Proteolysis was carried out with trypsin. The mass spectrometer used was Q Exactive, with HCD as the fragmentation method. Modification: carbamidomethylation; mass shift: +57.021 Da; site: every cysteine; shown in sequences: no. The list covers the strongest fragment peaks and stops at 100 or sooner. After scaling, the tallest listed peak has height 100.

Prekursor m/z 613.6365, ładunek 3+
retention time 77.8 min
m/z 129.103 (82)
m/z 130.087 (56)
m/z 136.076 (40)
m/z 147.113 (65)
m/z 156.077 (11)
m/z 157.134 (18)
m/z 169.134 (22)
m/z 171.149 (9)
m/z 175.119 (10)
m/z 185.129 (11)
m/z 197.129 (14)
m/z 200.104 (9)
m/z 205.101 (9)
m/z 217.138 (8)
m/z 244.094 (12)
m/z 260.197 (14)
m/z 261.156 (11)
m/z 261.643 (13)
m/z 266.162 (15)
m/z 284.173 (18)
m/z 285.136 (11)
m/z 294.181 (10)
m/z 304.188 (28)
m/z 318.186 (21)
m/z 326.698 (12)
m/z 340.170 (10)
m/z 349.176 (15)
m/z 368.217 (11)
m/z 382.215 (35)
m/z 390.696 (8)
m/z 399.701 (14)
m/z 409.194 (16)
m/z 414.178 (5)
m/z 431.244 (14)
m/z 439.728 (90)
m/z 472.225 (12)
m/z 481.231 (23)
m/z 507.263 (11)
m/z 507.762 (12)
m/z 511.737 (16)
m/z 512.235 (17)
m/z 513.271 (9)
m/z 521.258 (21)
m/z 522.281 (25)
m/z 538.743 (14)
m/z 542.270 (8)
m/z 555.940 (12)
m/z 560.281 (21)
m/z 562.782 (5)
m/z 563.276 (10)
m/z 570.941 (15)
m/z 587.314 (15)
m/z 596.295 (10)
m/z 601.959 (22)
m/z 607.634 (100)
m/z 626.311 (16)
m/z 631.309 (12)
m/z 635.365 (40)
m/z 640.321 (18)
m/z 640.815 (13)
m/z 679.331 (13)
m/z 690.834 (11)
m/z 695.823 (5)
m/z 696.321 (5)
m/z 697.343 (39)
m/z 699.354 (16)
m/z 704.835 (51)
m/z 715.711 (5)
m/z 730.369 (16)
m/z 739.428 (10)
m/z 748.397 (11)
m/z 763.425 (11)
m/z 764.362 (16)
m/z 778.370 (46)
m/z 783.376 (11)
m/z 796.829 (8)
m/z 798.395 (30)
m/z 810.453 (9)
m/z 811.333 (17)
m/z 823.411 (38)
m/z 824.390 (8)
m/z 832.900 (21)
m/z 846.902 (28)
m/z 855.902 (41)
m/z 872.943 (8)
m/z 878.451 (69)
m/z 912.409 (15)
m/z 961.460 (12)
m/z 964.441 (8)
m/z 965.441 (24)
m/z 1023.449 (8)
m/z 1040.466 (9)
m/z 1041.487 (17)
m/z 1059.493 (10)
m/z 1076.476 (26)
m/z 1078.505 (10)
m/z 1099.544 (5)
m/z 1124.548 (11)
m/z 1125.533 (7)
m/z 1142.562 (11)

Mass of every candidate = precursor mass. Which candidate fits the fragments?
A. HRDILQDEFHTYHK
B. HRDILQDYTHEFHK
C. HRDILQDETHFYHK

Choice B (HRDILQDYTHEFHK). Matching b and y ions: 18 for A, 28 for B and 18 for C.

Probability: 99%
Interpreted peaks: y1-18 (129.103), y1-17 (130.087), imm Y (136.076), y1 (147.113), b3^2 (205.101), internal-QD (244.094), b4^2 (261.643), y2-18 (266.162), y2 (284.173), internal-FH (285.136), b5^2 (318.186), y5-18^2 (340.170), y5^2 (349.176), b6^2 (382.215), y6-18^2 (390.696), y6^2 (399.701), b3 (409.194), internal-HEF (414.178), y3 (431.244), b7^2 (439.728), y7-18^2 (472.225), y7^2 (481.231), b8^2 (521.258), b4 (522.281), y8^2 (538.743), y4-18 (542.270), y4 (560.281), b9-18^2 (562.782), b9-17^2 (563.276), p-18^3 (607.634), b10-18^2 (631.309), b5 (635.365), b10^2 (640.321), y5-18 (679.331), b11-18^2 (695.823), b11-17^2 (696.321), y5 (697.343), b11^2 (704.835), b6 (763.425), y12-18^2 (764.362), b12^2 (778.370), y6 (798.395), b13^2 (846.902), b7 (878.451), y7 (961.460), y8 (1076.476), b9-18 (1124.548), b9-17 (1125.533), b9 (1142.562)